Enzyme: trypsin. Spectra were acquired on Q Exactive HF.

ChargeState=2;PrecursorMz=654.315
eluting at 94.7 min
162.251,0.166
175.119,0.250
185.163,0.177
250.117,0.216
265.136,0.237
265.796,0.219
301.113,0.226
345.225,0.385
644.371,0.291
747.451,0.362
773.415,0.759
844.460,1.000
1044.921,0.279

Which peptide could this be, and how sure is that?
1) ANDYAEAIN(deam)GIR, 98%

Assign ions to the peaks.
175.119 is y1, 301.113 is b3, 345.225 is y3, 644.371 is y6, 773.415 is y7

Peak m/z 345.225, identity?
The signal at m/z 345.225 is annotated y3: the last 3 residues (GIR), charge 1+.

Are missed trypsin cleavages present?
None were missed.

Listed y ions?
y1, y3, y6 and y7.